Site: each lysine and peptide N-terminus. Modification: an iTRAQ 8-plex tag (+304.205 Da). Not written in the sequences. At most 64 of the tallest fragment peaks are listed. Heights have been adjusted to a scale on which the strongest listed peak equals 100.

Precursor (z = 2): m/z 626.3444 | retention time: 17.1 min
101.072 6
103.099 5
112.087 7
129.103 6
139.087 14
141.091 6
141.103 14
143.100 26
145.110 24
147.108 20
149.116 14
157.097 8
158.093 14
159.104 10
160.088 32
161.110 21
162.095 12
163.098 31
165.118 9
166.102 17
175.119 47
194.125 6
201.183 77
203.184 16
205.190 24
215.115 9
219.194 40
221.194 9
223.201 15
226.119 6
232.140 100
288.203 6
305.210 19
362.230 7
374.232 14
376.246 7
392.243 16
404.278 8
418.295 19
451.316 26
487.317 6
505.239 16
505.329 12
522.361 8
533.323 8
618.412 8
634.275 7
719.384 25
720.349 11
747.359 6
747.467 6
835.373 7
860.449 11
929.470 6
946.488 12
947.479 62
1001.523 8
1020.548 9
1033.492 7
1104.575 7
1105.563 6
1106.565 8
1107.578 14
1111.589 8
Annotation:
175.119 → y1 +R
232.140 → y2 +G
505.239 → y5 +ASD
634.275 → y6 +E
747.359 → y7 +L
860.449 → y8 +L
392.243 → b1 +S
505.329 → b2 +L
618.412 → b3 +L
747.467 → b4 +E
1020.548 → b7 +ASD
158.093 → y1-NH3
215.115 → y2-NH3
487.317 → b2-H2O
112.087 → imm. R-NH3
305.210 → cleaved tag
Call: SLLEASDGR
Match confidence: near certain, 99%
Mods: only the fixed ones | Chemical formula: C45[13C]7H90N15[15N]O19 | Calculated mass: 1250.6773 Da | Precursor mass error: -2.5 ppm | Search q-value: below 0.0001 | Neutral mass: 1250.674 Da | Residues the ladder does not order: A5-D7

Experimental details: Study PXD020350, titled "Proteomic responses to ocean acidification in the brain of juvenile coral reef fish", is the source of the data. The sample comes from Acanthochromis polyacanthus. The study examines how elevated CO2 (short-term, long-term developmental and inter-generational exposure) affects the brain proteome of 5-week-old juvenile spiny damselfish whose parents were either behaviourally sensitive or tolerant to elevated CO2. Pools of three brains per treatment and parental phenotype were labelled with iTRAQ 8-plex, giving two experiments (two family lines) each mixing four CO2 treatments for two parental phenotypes. The sample: material: whole brain; time: juvenile, 5 weeks old; extract: protein, tryptic peptides, SCX fractionated; mixed channels: control and elevated CO2 (short-term, long-term, inter-generational) for sensitive and tolerant parental phenotypes. Enzyme used for proteolysis: trypsin. These spectra were measured on Q Exactive HF.